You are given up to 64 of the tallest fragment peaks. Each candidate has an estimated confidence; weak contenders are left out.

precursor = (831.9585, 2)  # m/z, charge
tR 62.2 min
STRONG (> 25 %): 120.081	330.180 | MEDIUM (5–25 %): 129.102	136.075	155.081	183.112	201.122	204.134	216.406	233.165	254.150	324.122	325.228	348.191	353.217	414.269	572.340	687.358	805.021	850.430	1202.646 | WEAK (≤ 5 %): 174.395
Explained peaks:
- 120.08: imm. F
- 330.18: b3-H2O
- 414.27: y4
- 254.15: int(PGV)
- 136.08: imm. Y
- 1202.65: y12
- 572.34: y6
- 353.22: int(PGVV)
- 204.13: y2
- 201.12: b2
- 155.08: int(PG)
- 129.10: y1-H2O
- 850.43: y8
- 348.19: b3
- 183.11: b2-H2O
- 687.36: y7
Putative peptide: LSFIPGVVYDSAPIGK, 0.99
Modifications: none | Monoisotopic mass: 1661.9029 Da | Precursor mass error: -0.2 ppm | Share of listed intensity explained: 88% | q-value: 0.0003 | Precursor neutral mass: 1661.902 Da

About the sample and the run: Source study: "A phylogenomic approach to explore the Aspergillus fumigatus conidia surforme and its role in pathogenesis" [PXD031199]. Experimental condition: material: conidial surface peptides (trypsin shaving); medium: potato dextrose agar. Protease for the digest: trypsin. Instrument used: Q Exactive HF.